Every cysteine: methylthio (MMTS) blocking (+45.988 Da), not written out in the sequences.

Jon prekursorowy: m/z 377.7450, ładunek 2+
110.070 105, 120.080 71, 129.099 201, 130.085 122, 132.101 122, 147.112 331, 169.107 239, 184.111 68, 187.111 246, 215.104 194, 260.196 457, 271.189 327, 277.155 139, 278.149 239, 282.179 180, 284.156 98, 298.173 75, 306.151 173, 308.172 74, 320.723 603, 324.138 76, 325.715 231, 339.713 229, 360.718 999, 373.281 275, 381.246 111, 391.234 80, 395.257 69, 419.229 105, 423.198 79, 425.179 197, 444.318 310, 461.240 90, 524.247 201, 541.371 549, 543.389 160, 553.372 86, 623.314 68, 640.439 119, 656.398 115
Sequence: NPVAIIK (confidence 99%)
Modified residues: none; Precursor mass error: +0.8 ppm; Intensity explained: 30%; Observed mass: 753.475 Da; Stretches of unproven order: none
Fragment ions:
110.070 105 <unknown>, 120.080 71 <unknown>, 129.099 201 <unknown>, 130.085 122 <y1-NH3>, 132.101 122 <unknown>, 147.112 331 <y1>, 169.107 239 <unknown>, 184.111 68 <a2>, 187.111 246 <unknown>, 215.104 194 <unknown>, 260.196 457 <y2>, 271.189 327 <unknown>, 277.155 139 <unknown>, 278.149 239 <unknown>, 282.179 180 <unknown>, 284.156 98 <unknown>, 298.173 75 <unknown>, 306.151 173 <unknown>, 308.172 74 <unknown>, 320.723 603 <y6++>, 324.138 76 <unknown>, 325.715 231 <unknown>, 339.713 229 <unknown>, 360.718 999 <unknown>, 373.281 275 <y3>, 381.246 111 <unknown>, 391.234 80 <unknown>, 395.257 69 <unknown>, 419.229 105 <unknown>, 423.198 79 <unknown>, 425.179 197 <unknown>, 444.318 310 <y4>, 461.240 90 <unknown>, 524.247 201 <unknown>, 541.371 549 <unknown>, 543.389 160 <y5>, 553.372 86 <unknown>, 623.314 68 <unknown>, 640.439 119 <y6>, 656.398 115 <unknown>

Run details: In terms of species, the sample is from Heligmosomoides polygyrus bakeri. Sample details: material: excretory-secretory products; time: L4 stage (6 days post infection). Protein cleavage by trypsin. Spectra from LTQ Orbitrap Elite.